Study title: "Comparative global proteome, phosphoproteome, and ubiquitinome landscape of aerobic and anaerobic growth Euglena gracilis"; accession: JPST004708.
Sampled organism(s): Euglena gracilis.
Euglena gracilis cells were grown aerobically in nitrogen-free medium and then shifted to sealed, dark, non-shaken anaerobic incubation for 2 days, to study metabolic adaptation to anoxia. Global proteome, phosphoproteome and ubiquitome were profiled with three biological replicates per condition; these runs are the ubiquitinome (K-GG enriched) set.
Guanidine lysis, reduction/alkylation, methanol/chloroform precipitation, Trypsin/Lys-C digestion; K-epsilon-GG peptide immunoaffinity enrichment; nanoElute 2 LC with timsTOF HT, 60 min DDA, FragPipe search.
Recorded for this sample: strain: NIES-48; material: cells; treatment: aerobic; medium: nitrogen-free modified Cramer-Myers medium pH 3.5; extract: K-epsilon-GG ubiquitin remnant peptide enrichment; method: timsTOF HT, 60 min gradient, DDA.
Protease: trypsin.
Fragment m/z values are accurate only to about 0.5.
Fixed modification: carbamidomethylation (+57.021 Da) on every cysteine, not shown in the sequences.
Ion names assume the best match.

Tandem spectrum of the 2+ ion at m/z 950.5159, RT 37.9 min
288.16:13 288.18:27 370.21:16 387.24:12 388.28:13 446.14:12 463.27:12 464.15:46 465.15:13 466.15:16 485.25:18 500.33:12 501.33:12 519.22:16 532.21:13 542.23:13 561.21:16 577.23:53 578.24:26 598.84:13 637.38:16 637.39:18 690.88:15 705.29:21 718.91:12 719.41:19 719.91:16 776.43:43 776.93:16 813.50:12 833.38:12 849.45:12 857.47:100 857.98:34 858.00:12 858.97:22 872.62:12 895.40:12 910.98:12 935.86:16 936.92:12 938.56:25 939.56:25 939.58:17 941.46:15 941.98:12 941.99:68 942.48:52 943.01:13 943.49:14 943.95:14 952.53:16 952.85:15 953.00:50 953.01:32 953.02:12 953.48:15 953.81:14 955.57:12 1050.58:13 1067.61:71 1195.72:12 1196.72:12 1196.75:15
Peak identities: 288.18 [y2+], 370.21 [y3-NH3+], 387.24 [y3+], 446.14 [b4-H2O+], 464.15 [b4+], 465.15 [b4+ isotope], 500.33 [y4+], 577.23 [b5+], 578.24 [b5+ isotope], 637.39 [y5+], 705.29 [b6+], 718.91 [y12++], 776.43 [y13++], 833.38 [b7+], 857.47 [y14++], 938.56 [y8+], 941.46 [prec-H2O++], 942.48 [prec-NH3++], 1050.58 [y9-NH3+], 1067.61 [y9+], 1195.72 [y10+]
ID: ADYNIQKESTLHLVLR (very high)
Mods: none | Elemental formula: C84H138N24O26 | Calculated mass: 1899.0214 Da | Intensity explained: 45% | Bond coverage: 11 of 15 | Source protein: Ubiquitin-ribosomal protein eL40 fusion protein (A0A7L5NVQ0) | Position in protein: 57-72 | Observed mass: 1899.017 Da | Stretches of unproven order: A1-D2, S9-L11, L15-R16